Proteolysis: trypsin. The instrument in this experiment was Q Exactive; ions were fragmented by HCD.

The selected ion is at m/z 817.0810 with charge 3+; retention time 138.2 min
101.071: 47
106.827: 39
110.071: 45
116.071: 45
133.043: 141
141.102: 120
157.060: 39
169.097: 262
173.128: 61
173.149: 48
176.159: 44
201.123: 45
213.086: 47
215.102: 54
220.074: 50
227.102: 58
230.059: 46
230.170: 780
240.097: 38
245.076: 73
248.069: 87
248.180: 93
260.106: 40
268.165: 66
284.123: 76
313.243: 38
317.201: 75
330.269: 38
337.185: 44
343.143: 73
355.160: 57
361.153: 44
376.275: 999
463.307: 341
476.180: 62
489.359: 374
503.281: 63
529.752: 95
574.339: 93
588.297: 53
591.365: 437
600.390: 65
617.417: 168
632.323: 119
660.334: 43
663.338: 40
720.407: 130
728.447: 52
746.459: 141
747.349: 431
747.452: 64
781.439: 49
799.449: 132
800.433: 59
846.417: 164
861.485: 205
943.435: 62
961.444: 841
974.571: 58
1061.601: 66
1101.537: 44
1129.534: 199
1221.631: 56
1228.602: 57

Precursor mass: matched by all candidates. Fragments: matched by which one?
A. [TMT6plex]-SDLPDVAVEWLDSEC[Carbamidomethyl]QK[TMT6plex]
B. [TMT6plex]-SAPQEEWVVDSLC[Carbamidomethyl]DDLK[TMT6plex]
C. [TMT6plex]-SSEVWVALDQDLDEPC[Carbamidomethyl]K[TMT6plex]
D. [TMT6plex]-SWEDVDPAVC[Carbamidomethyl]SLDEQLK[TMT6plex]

[TMT6plex]-SWEDVDPAVC[Carbamidomethyl]SLDEQLK[TMT6plex], choice D. How many b and y ions does each candidate match? 2 for A, 3 for B, 2 for C and 16 for D.

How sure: 0.99
Peak identities: 376.275 (y1); 961.444 (b6); 230.170 (cleaved tag); 747.349 (b4); 489.359 (y2); 169.097 (int PA); 861.485 (y5); 1129.534 (b8); 617.417 (y3); 846.417 (b5); 746.459 (y4); 133.043 (immonium C(cam)); 141.102 (int PA-CO); 632.323 (b3); 248.069 (int C[Carbamidomethyl]S); 284.123 (int DPA); 317.201 (b1); 343.143 (int C[Carbamidomethyl]SL-H2O); 245.076 (int ED); 1061.601 (y7); 268.165 (int PAV); 600.390 (y3-NH3); 503.281 (b2); 476.180 (int C[Carbamidomethyl]SLD); 943.435 (b6-H2O); 173.128 (int SL-CO); 974.571 (y6); 1228.602 (b9); 1221.631 (y8); 215.102 (int DV); 728.447 (y4-H2O); 220.074 (int C[Carbamidomethyl]S-CO); 213.086 (int DP); 101.071 (immonium Q); 230.059 (int C[Carbamidomethyl]S-H2O); 201.123 (int SL); 361.153 (int C[Carbamidomethyl]SL); 1101.537 (a8); 260.106 (int VC[Carbamidomethyl])